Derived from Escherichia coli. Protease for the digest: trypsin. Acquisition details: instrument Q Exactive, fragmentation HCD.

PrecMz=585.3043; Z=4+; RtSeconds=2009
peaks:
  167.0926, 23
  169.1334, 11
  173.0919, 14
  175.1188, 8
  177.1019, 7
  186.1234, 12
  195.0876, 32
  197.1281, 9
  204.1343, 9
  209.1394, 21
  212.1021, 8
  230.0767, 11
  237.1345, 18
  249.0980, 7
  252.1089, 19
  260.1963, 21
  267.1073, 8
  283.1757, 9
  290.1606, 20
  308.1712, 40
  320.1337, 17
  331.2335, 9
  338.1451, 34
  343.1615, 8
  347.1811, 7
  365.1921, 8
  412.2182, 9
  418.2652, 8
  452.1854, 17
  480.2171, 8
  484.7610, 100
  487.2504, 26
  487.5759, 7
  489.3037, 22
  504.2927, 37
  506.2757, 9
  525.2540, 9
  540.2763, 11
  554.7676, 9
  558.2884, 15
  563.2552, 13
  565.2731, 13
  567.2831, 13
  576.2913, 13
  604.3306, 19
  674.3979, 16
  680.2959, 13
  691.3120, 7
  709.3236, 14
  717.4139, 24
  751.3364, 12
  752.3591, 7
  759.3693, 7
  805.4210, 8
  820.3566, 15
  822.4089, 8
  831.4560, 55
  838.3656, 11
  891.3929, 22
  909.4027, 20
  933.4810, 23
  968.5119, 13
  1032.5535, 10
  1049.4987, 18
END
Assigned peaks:
y4: 487.2504
y5 +A: 558.2884
y9: 1049.4987
y9(2+): 525.2540
y13(3+): 487.5759
y14(2+) +G: 759.3693
b2 +HG: 195.0876
b3 +I: 308.1712
b5 +PV: 504.2927
b7 +IG: 674.3979
b11: 1032.5535
y5-18: 540.2763
b3-18: 290.1606
a2: 167.0926
internal GPG: 212.1021
internal PGK: 283.1757
internal PGKE: 412.2182
internal PEAH(+57.02)A: 563.2552
Sequence: HGIPVIGFGPGKEPEAH(+57.02)APNEK [75%]
Precursor neutral mass: 2337.188 Da